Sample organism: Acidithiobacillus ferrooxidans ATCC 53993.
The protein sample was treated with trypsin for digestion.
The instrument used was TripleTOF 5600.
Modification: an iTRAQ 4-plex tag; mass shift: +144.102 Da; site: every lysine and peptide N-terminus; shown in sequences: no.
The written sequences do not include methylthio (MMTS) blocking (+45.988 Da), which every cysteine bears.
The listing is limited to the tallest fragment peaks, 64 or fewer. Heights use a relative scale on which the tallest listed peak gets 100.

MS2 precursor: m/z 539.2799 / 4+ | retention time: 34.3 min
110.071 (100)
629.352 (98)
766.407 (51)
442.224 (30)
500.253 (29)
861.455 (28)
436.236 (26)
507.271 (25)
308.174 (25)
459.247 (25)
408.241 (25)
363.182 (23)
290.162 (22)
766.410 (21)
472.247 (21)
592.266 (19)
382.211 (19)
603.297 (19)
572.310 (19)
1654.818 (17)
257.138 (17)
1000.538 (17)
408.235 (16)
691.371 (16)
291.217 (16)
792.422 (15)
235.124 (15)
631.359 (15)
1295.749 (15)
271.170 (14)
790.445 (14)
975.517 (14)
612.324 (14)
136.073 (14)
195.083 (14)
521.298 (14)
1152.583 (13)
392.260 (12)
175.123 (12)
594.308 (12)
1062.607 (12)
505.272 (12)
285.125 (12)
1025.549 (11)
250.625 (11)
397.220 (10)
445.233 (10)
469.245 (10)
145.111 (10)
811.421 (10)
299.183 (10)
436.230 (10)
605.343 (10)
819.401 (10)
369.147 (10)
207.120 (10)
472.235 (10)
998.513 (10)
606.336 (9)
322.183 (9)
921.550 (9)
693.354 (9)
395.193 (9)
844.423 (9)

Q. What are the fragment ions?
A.
322.183	y2 +FR
459.247	y3 +H
629.352	y5 +GI
766.410	y6 +H
1000.538	y8 +PH
693.354	y11^2 +DRN
792.422	y13^2 +VV
363.182	b2 +AM[Oxidation]
250.625	b3^2 +H
442.224	y3-NH3
612.324	y5-NH3
299.183	b2-CH4SO
472.247	a3
308.174	int(HAV)
445.233	int(HHGI)
110.071	immonium H
145.111	whole tag

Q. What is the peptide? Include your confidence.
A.
* AM[Oxidation]HAVVDRNPHHGIHFR - very high, 99%

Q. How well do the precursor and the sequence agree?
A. Calculated m/z 539.2807 implies an error of -1.4 ppm.

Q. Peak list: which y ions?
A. y2, y3, y5, y6, y8, y11 and y13.

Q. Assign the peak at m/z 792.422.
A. The ion y13^2 gives the peak at m/z 792.422; it corresponds to the last 13 residues (VVDRNPHHGIHFR), charge 2+.